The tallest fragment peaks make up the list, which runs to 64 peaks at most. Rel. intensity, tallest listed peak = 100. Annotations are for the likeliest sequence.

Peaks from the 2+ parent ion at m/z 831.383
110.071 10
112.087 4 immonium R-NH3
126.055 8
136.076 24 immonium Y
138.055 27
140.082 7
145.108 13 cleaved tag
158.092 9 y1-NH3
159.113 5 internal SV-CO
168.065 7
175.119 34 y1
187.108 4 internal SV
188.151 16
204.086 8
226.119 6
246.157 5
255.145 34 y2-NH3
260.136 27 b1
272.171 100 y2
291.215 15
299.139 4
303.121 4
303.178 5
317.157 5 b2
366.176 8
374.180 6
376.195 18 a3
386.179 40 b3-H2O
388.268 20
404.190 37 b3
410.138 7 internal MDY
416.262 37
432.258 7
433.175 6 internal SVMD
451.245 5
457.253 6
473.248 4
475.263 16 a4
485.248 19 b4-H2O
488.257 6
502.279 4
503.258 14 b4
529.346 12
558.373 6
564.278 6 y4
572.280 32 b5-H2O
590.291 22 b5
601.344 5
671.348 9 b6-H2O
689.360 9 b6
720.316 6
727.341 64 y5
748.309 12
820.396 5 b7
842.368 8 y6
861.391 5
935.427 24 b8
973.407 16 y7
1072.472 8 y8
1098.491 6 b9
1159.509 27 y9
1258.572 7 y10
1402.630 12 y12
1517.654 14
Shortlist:
* [iTRAQ4plex]-DGSVSVMDYYEPR, 0.99
Share of listed intensity explained: 70% | Source protein: CD109 antigen (Cd109, Q8R422) | Protein positions: 1376-1388 | Species: Mus musculus | Neutral mass: 1660.751 Da | Stretches of unproven order: Y10-E11

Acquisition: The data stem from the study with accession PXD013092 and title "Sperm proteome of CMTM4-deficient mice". Species sampled: Mus musculus. The sample: material: sperm; itraq mix: Cmtm4 knockout and wild type. The sample was digested using trypsin. The peptides were measured on Q Exactive.